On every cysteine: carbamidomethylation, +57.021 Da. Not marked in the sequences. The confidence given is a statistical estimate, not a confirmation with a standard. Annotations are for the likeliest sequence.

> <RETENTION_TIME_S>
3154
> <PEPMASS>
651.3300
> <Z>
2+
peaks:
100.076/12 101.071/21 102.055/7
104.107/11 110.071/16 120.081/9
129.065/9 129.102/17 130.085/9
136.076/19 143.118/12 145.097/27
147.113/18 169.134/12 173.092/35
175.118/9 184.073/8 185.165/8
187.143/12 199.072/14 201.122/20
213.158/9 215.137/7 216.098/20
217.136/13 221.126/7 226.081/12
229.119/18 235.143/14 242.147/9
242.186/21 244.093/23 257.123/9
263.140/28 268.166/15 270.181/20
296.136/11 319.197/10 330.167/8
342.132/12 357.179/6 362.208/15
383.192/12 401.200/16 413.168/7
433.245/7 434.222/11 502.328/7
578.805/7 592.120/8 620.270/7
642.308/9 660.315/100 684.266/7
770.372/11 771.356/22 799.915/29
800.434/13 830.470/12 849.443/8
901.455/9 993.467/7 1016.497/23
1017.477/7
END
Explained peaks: 101.07 Imm-Q; 102.06 Imm-E; 129.10 y1-18; 130.09 y1-17; 145.10 a2; 147.11 y1; 173.09 b2; 268.17 b3-18; 319.20 y3; 330.17 TID internal; 383.19 b4-18; 401.20 b4; 413.17 PEDA internal; 434.22 y4; 642.31 y6-18; 660.32 y6; 770.37 y7-18; 771.36 y7-17; 901.46 y8; 1016.50 y9
First choice: ATIDLQPEDATK
Chance of being right: 0.99
Elemental formula: C55H92N14O22
Backbone bonds with an ion: 7 of 11
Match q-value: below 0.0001
Taxon: Saccharomyces cerevisiae
Measured neutral mass: 1300.645 Da

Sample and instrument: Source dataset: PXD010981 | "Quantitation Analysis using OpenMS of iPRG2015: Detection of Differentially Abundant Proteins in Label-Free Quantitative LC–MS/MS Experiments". Sample species: Saccharomyces cerevisiae. Experimental condition: strain: S288c (ATCC 204508); material: tryptic digest of whole cells with spiked-in protein digests; spike-in mixture: sample 1. Proteolysis: trypsin. Setup: Q Exactive, HCD.